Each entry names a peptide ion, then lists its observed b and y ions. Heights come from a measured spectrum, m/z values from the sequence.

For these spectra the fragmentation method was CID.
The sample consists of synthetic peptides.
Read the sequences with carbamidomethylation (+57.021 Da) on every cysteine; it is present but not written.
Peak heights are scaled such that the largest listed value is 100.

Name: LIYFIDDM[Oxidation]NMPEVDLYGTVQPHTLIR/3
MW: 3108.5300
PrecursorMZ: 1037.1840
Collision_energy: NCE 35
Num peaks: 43
390.239 5 b3
401.287 2 y3
502.335 2 y4
537.307 8 b4
561.325 3 y10 2+
639.394 1 y5
642.857 6 y11 2+
650.391 5 b5
699.399 2 y12 2+
736.446 19 y6
756.912 6 y13 2+
765.418 3 b6
806.446 5 y14 2+
864.505 15 y7
870.968 2 y15 2+
880.445 5 b7
919.494 53 y16 2+
963.573 9 y8
985.014 16 y17 2+
1027.480 3 b8
1042.036 4 y18 2+
1064.621 3 y9
1115.553 17 y19 2+
1121.643 8 y10
1141.523 5 b9
1173.067 27 y20 2+
1230.580 100 y21 2+
1272.564 15 b10
1284.706 6 y11
1287.122 54 y22 2+
1304.609 1 b22 2+
1355.132 2 b23 2+
1360.657 40 y23 2+
1397.790 2 y12
1411.674 1 b24 2+
1442.188 19 y24 2+
1468.216 1 b25 2+
1498.659 3 b12
1512.817 2 y13
1597.728 2 b13
1712.755 2 b14
1837.981 2 y16
1988.902 1 b16

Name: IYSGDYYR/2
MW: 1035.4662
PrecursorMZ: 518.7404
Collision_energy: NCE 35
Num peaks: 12
175.119 2 y1
277.155 31 b2
338.182 10 y2
364.187 6 b3
380.667 1 y6 2+
421.208 3 b4
462.198 56 y7 2+
501.246 16 y3
616.273 3 y4
673.294 9 y5
760.326 100 y6
923.389 4 y7

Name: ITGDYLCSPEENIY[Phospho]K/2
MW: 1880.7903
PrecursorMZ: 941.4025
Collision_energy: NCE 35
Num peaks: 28
387.187 10 b4
390.142 25 y2
486.707 3 y7 2+
503.227 8 y3
550.251 23 b5
610.239 3 y9 2+
617.269 19 y4
663.335 28 b6
666.781 3 y10 2+
746.312 9 y5
748.312 9 y11 2+
805.826 15 y12 2+
823.365 30 b7
834.337 27 y13 2+
875.355 7 y6
884.860 24 y14 2+
910.398 59 b8
972.407 76 y7
1059.439 100 y8
1136.493 8 b10
1219.470 35 y9
1265.535 10 b11
1332.554 41 y10
1379.578 4 b12
1492.662 12 b13
1495.617 16 y11
1667.666 6 y13
1735.692 3 b14

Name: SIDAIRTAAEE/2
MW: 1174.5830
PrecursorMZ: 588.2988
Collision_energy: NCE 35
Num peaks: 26
201.123 15 b2
277.103 10 y2
316.150 8 b3
328.690 3 b6 2+
348.140 18 y3
379.214 3 b7 2+
387.187 16 b4
395.209 11 y7 2+
414.732 5 b8 2+
419.177 4 y4
430.727 12 y8 2+
450.251 8 b9 2+
488.241 10 y9 2+
500.271 38 b5
514.772 100 b10 2+
520.225 19 y5
544.783 51 y10 2+
656.373 26 b6
676.326 36 y6
757.420 22 b7
789.410 27 y7
828.457 62 b8
860.447 7 y8
899.495 47 b9
975.474 53 y9
1028.537 41 b10

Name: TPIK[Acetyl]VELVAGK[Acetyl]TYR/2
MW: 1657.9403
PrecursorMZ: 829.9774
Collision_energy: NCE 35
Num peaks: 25
312.192 4 b3
338.182 5 y2
439.230 18 y3
482.297 26 b4
581.366 28 b5
609.336 18 y4
610.866 3 b11 2+
666.357 83 y5
674.385 3 y11 2+
710.408 18 b6
730.927 8 y12 2+
737.394 100 y6
779.454 13 y13 2+
836.462 38 y7
922.561 36 b8
949.547 35 y8
993.598 28 b9
1050.619 4 b10
1078.589 87 y9
1177.658 61 y10
1220.725 11 b11
1321.773 4 b12
1347.763 21 y11
1460.847 4 y12
1484.836 2 b13

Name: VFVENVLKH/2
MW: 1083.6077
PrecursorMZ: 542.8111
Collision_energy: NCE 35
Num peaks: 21
156.077 12 y1
247.144 41 b2
248.666 2 y4 2+
284.172 12 y2
305.687 1 y5 2+
346.213 8 b3
370.208 2 y6 2+
397.256 13 y3
419.743 68 y7 2+
465.276 7 b8 2+
475.255 8 b4
493.277 74 y8 2+
496.324 8 y4
589.298 8 b5
610.367 29 y5
688.366 19 b6
739.410 48 y6
801.451 19 b7
838.478 100 y7
929.545 13 b8
985.547 5 y8

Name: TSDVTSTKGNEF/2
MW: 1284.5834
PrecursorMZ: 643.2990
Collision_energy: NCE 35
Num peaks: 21
295.129 6 y2
304.114 13 b3
403.182 15 b4
439.217 3 b9 2+
442.211 3 y8 2+
466.193 6 y4
496.238 14 b10 2+
504.230 17 b5
549.259 6 y10 2+
560.759 100 b11 2+
591.262 13 b6
592.775 6 y11 2+
594.288 18 y5
695.336 13 y6
782.368 37 y7
820.405 10 b8
883.416 61 y8
982.484 7 y9
991.469 17 b10
1097.511 11 y10
1120.512 11 b11

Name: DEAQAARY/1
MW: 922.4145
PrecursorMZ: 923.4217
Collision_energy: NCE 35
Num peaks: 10
316.114 2 b3
409.219 2 y3
444.173 1 b4
480.257 3 y4
515.210 4 b5
586.247 2 b6
608.315 1 y5
679.352 60 y6
742.348 11 b7
808.395 100 y7

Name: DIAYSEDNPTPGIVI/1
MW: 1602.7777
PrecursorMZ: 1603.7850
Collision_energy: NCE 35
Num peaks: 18
498.329 26 y5
550.251 3 b5
679.293 14 b6
696.429 66 y7
794.320 20 b7
810.472 17 y8
908.363 22 b8
925.499 18 y9
1005.416 3 b9
1054.542 15 y10
1106.464 100 b10
1141.573 17 y11
1203.516 9 b11
1260.538 9 b12
1373.622 60 b13
1375.674 68 y13
1472.690 22 b14
1488.758 3 y14

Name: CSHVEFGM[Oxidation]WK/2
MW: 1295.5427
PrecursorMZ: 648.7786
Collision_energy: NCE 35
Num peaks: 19
248.070 2 b2
333.192 7 y2
385.129 14 b3
456.718 9 y7 2+
480.228 3 y3
484.197 19 b4
525.247 100 y8 2+
537.249 15 y4
568.763 8 y9 2+
575.726 2 b9 2+
613.240 21 b5
684.317 25 y5
760.308 9 b6
813.360 58 y6
817.330 3 b7
912.428 34 y7
964.365 10 b8
1049.487 11 y8
1150.444 6 b9